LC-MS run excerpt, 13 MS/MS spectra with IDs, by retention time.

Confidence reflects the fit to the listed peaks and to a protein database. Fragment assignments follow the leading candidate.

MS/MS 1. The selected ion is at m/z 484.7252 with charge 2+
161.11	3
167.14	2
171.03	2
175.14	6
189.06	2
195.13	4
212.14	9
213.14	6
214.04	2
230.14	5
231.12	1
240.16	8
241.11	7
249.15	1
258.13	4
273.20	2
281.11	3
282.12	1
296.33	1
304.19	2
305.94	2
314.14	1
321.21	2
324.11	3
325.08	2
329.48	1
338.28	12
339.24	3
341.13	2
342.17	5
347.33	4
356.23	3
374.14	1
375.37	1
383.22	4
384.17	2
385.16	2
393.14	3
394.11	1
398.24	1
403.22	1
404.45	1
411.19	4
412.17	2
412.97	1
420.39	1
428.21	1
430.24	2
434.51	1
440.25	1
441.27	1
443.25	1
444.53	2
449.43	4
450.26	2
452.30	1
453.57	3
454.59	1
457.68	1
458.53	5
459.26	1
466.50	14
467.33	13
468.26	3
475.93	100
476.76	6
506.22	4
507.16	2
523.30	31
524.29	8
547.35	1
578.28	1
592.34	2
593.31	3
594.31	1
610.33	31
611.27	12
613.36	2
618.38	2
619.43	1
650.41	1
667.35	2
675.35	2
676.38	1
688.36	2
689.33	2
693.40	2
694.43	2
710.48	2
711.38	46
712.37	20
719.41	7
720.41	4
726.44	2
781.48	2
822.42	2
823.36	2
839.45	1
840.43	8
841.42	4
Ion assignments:
175.14 y1
230.14 a2
240.16 b2-18
258.13 b2
321.21 y2-17
338.28 y2
341.13 b3-18
342.17 b3-17
356.23 y6^2
475.93 precursor-18^2
523.30 y4
524.29 y4 13C
592.34 y5-18
593.31 y5-17
594.31 y5-17 13C
610.33 y5
611.27 y5 13C
613.36 b6-18
693.40 y6-18
694.43 y6-17
711.38 y6
712.37 y6 13C
822.42 y7-18
840.43 y7
841.42 y7 13C
Rank 1: QETSGQYR - near certain, 99%
Modifications: none | Molecular formula: C39H61N13O16

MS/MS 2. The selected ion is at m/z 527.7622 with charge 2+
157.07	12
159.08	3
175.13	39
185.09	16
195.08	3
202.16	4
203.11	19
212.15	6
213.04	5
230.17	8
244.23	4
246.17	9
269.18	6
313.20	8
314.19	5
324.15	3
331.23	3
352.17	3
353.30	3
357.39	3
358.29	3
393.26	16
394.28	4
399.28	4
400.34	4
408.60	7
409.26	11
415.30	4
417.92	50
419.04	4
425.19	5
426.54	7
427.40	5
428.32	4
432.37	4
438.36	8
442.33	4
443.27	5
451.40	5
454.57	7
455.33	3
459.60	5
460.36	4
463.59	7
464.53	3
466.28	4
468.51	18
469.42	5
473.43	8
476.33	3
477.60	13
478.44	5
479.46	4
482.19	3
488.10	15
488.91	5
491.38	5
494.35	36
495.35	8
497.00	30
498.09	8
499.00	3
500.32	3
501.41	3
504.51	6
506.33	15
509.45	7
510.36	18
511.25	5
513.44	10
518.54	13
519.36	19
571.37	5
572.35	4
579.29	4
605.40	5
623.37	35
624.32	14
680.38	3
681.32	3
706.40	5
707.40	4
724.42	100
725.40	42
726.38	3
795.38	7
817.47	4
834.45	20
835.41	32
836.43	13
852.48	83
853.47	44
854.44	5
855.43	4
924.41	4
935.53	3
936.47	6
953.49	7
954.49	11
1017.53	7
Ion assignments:
157.07 y1-18
175.13 y1 or a2
185.09 b2-18
203.11 b2
246.17 y2
313.20 b3-18
331.23 b3
393.26 y3
394.28 y3 13C
415.30 b4-17
417.92 y7-18^2
468.51 y8-18^2
476.33 y4-18
477.60 y8^2
494.35 y4
495.35 y4 13C
605.40 y5-18
623.37 y5
624.32 y5 13C
706.40 y6-18
724.42 y6
725.40 y6 13C
834.45 y7-18
835.41 y7-17
836.43 y7-17 13C
852.48 y7
853.47 y7 13C
935.53 y8-18
936.47 y8-17
953.49 y8
Rank 1: TTQTETFAR - near certain, 99%
Modifications: none | Molecular formula: C44H71N13O17

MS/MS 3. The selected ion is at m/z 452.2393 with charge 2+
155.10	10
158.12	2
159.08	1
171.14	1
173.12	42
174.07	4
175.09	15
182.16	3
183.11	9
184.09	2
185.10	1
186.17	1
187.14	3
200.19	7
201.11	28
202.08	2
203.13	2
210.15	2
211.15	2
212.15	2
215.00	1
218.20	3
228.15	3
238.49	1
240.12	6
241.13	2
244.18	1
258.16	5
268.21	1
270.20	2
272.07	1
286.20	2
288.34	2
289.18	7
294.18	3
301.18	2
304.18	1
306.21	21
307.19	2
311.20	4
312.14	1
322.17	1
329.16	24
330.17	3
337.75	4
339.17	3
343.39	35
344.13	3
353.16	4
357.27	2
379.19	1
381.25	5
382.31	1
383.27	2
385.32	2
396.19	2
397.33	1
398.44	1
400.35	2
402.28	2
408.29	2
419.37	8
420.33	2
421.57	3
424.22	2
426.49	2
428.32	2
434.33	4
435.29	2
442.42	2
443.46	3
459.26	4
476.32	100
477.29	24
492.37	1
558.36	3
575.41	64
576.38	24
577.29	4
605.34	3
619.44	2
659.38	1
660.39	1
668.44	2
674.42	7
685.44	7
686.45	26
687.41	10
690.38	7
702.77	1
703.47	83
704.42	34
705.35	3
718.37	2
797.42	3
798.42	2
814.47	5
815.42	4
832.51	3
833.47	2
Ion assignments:
173.12 a2
175.09 y1
183.11 b2-18
201.11 b2
289.18 y2-17
306.21 y2
311.20 b3-18
329.16 b3
419.37 y3
420.33 y3 13C
459.26 y4-17
476.32 y4
477.29 y4 13C
558.36 y5-17
575.41 y5
576.38 y5 13C
685.44 y6-18
686.45 y6-17
687.41 y6-17 13C
703.47 y6
704.42 y6 13C
814.47 y7-18
832.51 y7
833.47 y7 13C
Rank 1: AEQVGLMR - near certain, 99%
Modifications: none | Molecular formula: C37H66N12O12S

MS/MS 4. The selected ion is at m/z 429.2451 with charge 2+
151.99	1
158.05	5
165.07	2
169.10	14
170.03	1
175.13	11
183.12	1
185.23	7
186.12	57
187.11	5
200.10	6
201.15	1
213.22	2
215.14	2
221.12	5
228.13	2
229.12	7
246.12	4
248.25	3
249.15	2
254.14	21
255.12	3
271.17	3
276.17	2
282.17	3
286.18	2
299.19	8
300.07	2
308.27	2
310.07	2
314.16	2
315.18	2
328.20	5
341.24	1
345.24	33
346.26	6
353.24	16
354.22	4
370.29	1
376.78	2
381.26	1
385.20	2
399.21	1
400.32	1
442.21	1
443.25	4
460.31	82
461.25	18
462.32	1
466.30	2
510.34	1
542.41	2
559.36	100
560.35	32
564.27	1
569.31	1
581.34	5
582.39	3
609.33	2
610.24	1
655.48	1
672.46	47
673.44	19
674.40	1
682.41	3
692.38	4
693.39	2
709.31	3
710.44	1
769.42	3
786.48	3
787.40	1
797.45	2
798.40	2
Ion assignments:
169.10 b2-17
175.13 y1
186.12 b2
228.13 y2-18
229.12 y2-17
246.12 y2
271.17 a3
282.17 b3-17
299.19 b3
345.24 y3
443.25 y4-17
460.31 y4
461.25 y4 13C
559.36 y5
560.35 y5 13C
672.46 y6
673.44 y6 13C
769.42 y7-17
786.48 y7
787.40 y7 13C
Rank 1: ANIVDVAR - near certain, 99%
Modifications: none | Molecular formula: C36H64N12O12

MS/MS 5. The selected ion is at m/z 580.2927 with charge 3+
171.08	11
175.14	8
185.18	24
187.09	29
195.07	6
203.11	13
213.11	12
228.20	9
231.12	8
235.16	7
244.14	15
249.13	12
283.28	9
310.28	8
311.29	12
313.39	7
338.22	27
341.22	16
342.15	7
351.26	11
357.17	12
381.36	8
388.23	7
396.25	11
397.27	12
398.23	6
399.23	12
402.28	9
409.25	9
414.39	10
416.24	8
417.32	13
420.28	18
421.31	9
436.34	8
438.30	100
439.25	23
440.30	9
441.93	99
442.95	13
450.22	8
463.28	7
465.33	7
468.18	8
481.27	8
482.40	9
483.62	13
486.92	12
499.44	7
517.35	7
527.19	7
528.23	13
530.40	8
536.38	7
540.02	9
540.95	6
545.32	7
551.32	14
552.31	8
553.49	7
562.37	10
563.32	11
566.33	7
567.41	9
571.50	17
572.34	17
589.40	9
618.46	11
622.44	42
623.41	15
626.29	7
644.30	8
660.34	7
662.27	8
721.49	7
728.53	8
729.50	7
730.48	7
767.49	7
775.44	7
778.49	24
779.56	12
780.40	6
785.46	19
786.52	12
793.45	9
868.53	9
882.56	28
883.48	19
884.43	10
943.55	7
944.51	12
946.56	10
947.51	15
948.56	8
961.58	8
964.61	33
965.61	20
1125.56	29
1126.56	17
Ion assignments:
203.11 a2
213.11 b2-18
231.12 b2
341.22 y3
399.23 b4-18
420.28 y4-18
438.30 y4
439.25 y4 13C
441.93 y14^3
481.27 b10^2
530.40 y11-18^2
551.32 y5
618.46 y13^2
622.44 y6
623.41 y6 13C
644.30 b7-18
662.27 b7
721.49 y7
775.44 b8
778.49 y8
779.56 y8 13C
961.58 b10
964.61 y10
965.61 y10 13C
Rank 1: ETEGSTGIGEGVAIPHGK - near certain, 99%
Modifications: none | Molecular formula: C73H119N21O28

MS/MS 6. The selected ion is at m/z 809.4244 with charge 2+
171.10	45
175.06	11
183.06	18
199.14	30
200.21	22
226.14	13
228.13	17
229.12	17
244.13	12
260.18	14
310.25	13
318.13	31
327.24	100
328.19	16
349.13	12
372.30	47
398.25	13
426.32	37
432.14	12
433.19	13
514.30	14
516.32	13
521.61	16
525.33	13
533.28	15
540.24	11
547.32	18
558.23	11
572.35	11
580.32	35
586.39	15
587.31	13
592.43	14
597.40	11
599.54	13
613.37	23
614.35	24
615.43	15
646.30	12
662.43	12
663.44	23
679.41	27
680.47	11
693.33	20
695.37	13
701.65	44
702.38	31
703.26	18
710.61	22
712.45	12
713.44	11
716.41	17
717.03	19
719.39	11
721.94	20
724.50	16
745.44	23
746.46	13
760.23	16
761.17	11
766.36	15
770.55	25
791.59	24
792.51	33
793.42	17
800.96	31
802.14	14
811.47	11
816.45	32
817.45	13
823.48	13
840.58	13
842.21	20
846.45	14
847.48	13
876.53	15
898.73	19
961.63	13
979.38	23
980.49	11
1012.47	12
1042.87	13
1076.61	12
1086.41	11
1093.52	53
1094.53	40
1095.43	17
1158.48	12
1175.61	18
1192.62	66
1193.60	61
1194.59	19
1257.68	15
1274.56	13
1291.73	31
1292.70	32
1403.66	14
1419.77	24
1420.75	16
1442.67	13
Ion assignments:
171.10 a2
199.14 b2
244.13 y2-17
310.25 b3-17
318.13 y3
327.24 b3
398.25 a4
426.32 b4
433.19 y4
525.33 b5
547.32 y9^2
580.32 y5
679.41 y6
680.47 y6 13C
710.61 y12^2
816.45 y7
817.45 y7 13C
979.38 y8
980.49 y8 13C
1093.52 y9
1094.53 y9 13C
1175.61 y10-17
1192.62 y10
1193.60 y10 13C
1291.73 y11
1292.70 y11 13C
1419.77 y12
1420.75 y12 13C
Rank 1: VVQVVNYHVFDGNK - near certain, 99%
Modifications: none | Molecular formula: C74H112N20O21

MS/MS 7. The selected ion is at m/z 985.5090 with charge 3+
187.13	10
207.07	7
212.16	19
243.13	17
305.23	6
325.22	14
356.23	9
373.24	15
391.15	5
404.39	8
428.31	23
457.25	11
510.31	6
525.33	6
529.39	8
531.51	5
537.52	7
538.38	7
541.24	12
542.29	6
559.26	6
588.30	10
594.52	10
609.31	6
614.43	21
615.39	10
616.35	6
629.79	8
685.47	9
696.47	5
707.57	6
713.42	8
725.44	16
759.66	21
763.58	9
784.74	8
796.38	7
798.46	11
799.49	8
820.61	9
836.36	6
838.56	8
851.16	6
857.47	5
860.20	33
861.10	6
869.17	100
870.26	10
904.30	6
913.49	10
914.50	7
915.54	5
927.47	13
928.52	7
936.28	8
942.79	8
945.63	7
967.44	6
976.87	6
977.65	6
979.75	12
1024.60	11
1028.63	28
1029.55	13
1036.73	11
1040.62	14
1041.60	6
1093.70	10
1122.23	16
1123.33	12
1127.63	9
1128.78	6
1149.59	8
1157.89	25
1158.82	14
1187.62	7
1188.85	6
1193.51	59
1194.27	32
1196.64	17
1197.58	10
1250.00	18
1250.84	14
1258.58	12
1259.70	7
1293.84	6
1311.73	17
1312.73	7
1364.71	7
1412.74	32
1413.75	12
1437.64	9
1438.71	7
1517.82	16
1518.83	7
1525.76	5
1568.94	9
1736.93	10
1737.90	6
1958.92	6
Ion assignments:
187.13 a2
243.13 y2-17
428.31 y4
457.25 b4
529.39 y5
763.58 b15^2
927.47 y17-17^2 or y17-18^2
936.28 y17^2
1024.60 y9-18
1093.70 y20^2
1122.23 y21^2
1127.63 a12
1157.89 y22^2 or y10
1193.51 y23^2
1196.64 y11-18
1197.58 y11-18 13C
1250.00 y24^2
1412.74 y13-17
1413.75 y13-17 13C
1525.76 b15
Rank 1: TLNQIAAGDLSAEIQSQGDRDEITPALK - very likely, 90%
Modifications: none | Molecular formula: C124H208N36O47

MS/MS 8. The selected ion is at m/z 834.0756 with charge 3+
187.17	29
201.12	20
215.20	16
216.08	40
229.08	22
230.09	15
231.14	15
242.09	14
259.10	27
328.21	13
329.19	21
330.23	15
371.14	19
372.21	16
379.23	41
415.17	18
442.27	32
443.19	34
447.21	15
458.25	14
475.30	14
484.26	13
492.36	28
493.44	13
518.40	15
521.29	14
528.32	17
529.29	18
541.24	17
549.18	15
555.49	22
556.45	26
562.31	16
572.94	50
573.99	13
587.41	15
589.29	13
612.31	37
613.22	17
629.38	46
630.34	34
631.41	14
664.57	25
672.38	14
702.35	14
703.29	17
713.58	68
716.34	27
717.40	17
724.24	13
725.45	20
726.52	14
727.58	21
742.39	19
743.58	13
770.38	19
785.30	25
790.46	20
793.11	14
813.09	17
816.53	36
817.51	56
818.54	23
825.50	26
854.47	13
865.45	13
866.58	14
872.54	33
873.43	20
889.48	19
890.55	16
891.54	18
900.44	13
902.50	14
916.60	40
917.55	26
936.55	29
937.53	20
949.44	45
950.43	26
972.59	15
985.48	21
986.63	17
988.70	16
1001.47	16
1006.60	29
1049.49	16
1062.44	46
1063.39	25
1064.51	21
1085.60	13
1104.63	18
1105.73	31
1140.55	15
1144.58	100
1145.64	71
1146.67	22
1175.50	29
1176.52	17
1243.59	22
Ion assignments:
201.12 y2-17
259.10 b2
329.19 y3-18
528.32 a5
572.94 y11^2
612.31 y6-17
629.38 y6
716.34 y7
727.58 b14^2
742.39 b7
793.11 b15^2
817.51 y8
818.54 y8 13C
900.44 b9
916.60 y9
917.55 y9 13C
936.55 b18^2
1001.47 b10
1144.58 y11
1145.64 y11 13C
1243.59 b12
Rank 1: EEIPSGESATIEIPMVTSPNAEAK - near certain, 99%
Modifications: none | Molecular formula: C106H174N26O41S

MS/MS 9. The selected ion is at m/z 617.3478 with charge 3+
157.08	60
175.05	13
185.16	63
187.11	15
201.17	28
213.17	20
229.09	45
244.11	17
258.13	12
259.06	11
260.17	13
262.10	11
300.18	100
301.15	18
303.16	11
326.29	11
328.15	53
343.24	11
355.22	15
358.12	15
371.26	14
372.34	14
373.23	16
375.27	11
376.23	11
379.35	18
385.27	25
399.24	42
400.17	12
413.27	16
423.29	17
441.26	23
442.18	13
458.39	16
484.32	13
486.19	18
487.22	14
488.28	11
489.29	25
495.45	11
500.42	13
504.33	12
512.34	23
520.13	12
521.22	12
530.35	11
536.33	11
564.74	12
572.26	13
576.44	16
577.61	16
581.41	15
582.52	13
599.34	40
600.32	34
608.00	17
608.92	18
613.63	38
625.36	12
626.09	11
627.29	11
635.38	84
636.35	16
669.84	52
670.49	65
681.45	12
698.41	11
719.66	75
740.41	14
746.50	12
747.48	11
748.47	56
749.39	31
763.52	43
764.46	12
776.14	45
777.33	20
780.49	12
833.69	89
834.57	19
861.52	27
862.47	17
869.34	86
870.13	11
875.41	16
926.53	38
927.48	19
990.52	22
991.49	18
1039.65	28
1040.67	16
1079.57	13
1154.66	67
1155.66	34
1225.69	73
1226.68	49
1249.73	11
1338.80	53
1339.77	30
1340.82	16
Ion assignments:
157.08 a2
185.16 b2
260.17 y2
300.18 b3
413.27 b4
423.29 y3
484.32 a5
512.34 b5
599.34 b11-18^2
613.63 y10^2
625.36 b6
635.38 y5
636.35 y5 13C
669.84 y11^2
719.66 y12^2
763.52 y6
764.46 y6 13C
776.14 y13^2
833.69 y14^2
869.34 y15^2
926.53 y7
927.48 y7 13C
1039.65 y8
1040.67 y8 13C
1154.66 y9
1155.66 y9 13C
1225.69 y10
1226.68 y10 13C
1338.80 y11
1339.77 y11 13C
Rank 1: IADLVLADLYKPDYIK - near certain, 99%
Modifications: none | Molecular formula: C88H140N18O25

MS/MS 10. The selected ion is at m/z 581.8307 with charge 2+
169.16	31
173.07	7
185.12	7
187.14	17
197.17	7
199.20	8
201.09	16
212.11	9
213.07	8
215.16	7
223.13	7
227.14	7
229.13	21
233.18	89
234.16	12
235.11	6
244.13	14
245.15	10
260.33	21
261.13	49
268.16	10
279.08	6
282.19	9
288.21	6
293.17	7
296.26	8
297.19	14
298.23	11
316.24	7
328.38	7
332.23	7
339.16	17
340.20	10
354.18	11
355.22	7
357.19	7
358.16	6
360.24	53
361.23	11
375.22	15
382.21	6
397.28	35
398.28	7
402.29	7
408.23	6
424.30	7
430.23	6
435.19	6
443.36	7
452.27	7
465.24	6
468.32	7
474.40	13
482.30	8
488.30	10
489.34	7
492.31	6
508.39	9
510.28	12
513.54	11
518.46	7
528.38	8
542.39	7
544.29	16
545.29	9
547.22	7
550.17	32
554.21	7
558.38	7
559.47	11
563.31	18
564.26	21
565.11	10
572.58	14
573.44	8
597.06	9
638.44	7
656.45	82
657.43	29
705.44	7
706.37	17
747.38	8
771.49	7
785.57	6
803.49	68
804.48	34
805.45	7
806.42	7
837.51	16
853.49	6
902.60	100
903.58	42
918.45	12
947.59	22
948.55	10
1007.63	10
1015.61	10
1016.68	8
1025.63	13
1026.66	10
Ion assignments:
233.18 a2
260.33 y2
261.13 b2
332.23 a3
357.19 y3-18
360.24 b3
361.23 b3 13C
375.22 y3
402.29 y7^2
488.30 y4
508.39 y9^2
542.39 y5-17
559.47 y5
638.44 y6-18
656.45 y6
785.57 y7-18
803.49 y7
804.48 y7 13C
902.60 y8
1015.61 y9
Rank 1: M[Oxidation]IVFPAIDLK - near certain, 99%
Modifications: oxidation on M1 | Molecular formula: C55H91N11O14S

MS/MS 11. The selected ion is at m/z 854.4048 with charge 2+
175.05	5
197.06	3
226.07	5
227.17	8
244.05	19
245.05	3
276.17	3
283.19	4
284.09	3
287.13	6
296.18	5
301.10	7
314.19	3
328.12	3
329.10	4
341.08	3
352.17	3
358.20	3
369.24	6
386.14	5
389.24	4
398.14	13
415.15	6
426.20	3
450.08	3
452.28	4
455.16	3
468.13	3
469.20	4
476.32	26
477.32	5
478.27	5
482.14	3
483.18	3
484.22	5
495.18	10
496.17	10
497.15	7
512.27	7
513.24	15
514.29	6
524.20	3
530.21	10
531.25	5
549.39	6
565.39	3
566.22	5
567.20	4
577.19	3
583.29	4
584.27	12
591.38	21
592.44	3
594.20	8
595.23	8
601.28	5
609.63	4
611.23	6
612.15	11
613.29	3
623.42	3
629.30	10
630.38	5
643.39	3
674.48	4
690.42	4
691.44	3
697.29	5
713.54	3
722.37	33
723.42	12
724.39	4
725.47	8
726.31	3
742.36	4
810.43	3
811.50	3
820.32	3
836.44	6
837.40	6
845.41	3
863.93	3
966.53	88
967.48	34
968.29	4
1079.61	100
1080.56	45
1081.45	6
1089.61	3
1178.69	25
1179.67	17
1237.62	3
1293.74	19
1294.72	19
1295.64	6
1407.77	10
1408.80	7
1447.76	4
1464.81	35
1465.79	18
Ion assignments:
226.07 b2-18
227.17 b2-17
244.05 b2
276.17 y2
283.19 b3-18
301.10 b3
389.24 y3
398.14 b4-17
415.15 b4
476.32 y4
477.32 y4 13C
512.27 b5-18
513.24 b5-17
514.29 b5-17 13C
530.21 b5
531.25 b5 13C
591.38 y5
592.44 y5 13C
601.28 a6
611.23 b6-18
612.15 b6-17
613.29 b6-17 13C
629.30 b6
630.38 b6 13C
722.37 y6
723.42 y6 13C
742.36 b7
836.44 y7-17
966.53 y8
967.48 y8 13C
1079.61 y9
1080.56 y9 13C
1178.69 y10
1179.67 y10 13C
1293.74 y11
1294.72 y11 13C
1407.77 y12
1408.80 y12 13C
1447.76 y13-17
1464.81 y13
1465.79 y13 13C
Rank 1: DQGNDVLLMMDSLTR - near certain, 99%
Modifications: none | Molecular formula: C69H118N20O26S2

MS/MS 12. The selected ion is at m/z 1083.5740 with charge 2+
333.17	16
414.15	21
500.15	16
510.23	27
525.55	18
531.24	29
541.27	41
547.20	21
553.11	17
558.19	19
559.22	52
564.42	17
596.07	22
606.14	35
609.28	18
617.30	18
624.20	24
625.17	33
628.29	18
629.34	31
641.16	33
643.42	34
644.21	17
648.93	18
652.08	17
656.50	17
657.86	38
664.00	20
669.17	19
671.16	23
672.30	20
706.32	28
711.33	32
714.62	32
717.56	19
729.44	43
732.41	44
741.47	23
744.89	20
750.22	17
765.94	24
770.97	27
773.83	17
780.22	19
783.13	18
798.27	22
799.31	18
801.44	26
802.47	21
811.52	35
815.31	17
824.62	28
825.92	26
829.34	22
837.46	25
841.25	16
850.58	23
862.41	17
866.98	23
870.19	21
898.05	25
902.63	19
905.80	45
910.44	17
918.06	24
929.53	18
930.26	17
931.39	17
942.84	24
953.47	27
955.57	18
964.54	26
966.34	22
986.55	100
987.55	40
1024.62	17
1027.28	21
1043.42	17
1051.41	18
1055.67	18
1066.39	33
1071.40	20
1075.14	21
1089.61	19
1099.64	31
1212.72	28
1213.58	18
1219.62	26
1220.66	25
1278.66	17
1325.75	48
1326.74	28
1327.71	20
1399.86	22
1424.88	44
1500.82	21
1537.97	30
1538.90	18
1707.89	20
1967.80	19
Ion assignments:
333.17 y3
541.27 b5-17
558.19 b5
559.22 y5
629.34 b6
801.44 y7
929.53 y8
986.55 y9
987.55 y9 13C
1099.64 y10
1212.72 y11
1213.58 y11 13C
1219.62 b12-18
1220.66 b12-18 13C
1325.75 y12
1326.74 y12 13C
1424.88 y13
1537.97 y14
1538.90 y14 13C
Rank 1: AQDENALVLLLGQELPESAR - near certain, 99%
Modifications: none | Molecular formula: C93H156N26O33

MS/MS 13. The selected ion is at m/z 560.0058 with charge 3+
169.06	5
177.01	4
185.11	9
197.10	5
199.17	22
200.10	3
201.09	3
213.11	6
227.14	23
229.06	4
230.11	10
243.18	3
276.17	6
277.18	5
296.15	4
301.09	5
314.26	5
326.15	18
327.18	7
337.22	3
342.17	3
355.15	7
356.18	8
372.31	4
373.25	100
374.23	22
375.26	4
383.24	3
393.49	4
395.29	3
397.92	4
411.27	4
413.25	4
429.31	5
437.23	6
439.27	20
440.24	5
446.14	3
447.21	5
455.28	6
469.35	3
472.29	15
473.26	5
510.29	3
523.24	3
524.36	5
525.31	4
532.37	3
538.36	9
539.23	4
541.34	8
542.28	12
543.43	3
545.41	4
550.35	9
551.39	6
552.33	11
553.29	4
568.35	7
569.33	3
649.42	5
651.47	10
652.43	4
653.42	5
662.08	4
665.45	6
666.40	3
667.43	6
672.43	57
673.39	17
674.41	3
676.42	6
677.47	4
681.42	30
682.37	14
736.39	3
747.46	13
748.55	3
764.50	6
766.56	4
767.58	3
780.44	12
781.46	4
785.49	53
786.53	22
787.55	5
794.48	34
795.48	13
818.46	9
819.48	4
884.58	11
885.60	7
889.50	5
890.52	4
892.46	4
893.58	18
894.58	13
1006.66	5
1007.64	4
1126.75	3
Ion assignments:
199.17 a2
227.14 b2
276.17 y2
373.25 y3
374.23 y3 13C
455.28 y4-17
472.29 y4
473.26 y4 13C
541.34 y5-18
542.28 y5-17
543.43 y5-17 13C
552.33 b5
553.29 b5 13C
672.43 y6
673.39 y6 13C
681.42 b6
682.37 b6 13C
785.49 y7
786.53 y7 13C
794.48 b7
795.48 b7 13C
884.58 y8
885.60 y8 13C
893.58 b8
894.58 b8 13C
1006.66 b9
1126.75 y10
Rank 1: LLEPVELVIISVPEK - near certain, 99%
Modifications: none | Molecular formula: C79H136N16O23

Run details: An anaerobic enrichment culture dominated by Acetobacterium wieringae (with a minor Comamonas sp.) was grown on H2/bicarbonate with or without isoprene to find proteins involved in isoprene reduction to methylbutene. Label-free comparative metaproteomics of replicate cultures from both conditions was combined with metagenome-assembled genomes. The proteins had been digested by trypsin. Fragment spectra were generated by HCD and measured on Orbitrap Fusion Lumos. MS2 resolution: low (0.5 m/z tolerance).